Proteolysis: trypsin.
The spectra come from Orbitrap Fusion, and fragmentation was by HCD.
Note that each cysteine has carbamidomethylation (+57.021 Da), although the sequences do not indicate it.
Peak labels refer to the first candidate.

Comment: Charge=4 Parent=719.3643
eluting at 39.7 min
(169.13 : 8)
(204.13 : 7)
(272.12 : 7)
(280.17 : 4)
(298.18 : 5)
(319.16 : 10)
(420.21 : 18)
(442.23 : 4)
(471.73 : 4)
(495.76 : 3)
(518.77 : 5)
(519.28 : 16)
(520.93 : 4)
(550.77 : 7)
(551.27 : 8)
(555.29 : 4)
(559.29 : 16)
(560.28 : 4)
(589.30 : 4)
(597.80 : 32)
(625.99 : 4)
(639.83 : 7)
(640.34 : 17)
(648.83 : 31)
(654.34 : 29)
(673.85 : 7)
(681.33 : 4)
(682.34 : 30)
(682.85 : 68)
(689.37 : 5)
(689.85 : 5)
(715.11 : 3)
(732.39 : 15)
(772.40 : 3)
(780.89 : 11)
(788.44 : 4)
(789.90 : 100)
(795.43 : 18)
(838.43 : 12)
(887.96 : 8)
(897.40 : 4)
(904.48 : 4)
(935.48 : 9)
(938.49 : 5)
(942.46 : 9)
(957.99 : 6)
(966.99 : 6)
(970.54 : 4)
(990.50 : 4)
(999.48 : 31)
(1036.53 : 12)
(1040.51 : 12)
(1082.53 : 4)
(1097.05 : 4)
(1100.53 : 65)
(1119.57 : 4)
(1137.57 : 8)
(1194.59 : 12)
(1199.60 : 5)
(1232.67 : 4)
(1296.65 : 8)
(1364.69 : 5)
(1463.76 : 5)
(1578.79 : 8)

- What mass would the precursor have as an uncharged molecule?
  Neutral mass: 2873.428 Da; formula: (m/z − 1.00728) × 4.

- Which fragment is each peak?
  y2+ +GK at 204.13, y3+ +N[+0.9840] at 319.16, y4+ +T at 420.21, y5+ +V at 519.28, y6+ +Y at 682.34, y7+ +L at 795.43, y8+ +M[+15.9949] at 942.46, y8++ at 471.73, y9+ +G at 999.48, y10+ +T at 1100.53, y10++ at 550.77, y11+ +V at 1199.60, y12+ +P at 1296.65, y12++ at 648.83, b6+ at 689.37, b7+ +V at 788.44, b9+ +DS at 990.50, b9++ at 495.76, b10+ +F at 1137.57, b11+ +G at 1194.59, b11++ at 597.80, b12++ +L at 654.34, b13+ +G at 1364.69, b13++ at 682.85, b14+ +V at 1463.76, b14++ at 732.39, b15+ +D at 1578.79, b15++ at 789.90, b16++ +P at 838.43, b16+++ at 559.29, b17++ +V at 887.96, b18++ +T at 938.49, b18+++ at 625.99, b19++ +G at 966.99, b20++ +M[+15.9949] at 1040.51, b21++ +L at 1097.05, y9-CH4SO+ at 935.48, y10-CH4SO+ at 1036.53, y10-H2O+ at 1082.53, y10-CH4SO++ at 518.77, y12-H2O++ at 639.83, b10-H2O+ at 1119.57, b10-H2O++ at 560.28, b13-H2O++ at 673.85, b15-H2O++ at 780.89, b19-H2O++ at 957.99, p-NH3++++ at 715.11, int GVD at 272.12, int PVT-H2O at 280.17, int PVT at 298.18, y10++ isotope at 551.27

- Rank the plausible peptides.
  {"VTHTLHVDSFGLGVDPVTGM[+15.9949]LYVTN[+0.9840]GK": "98%"}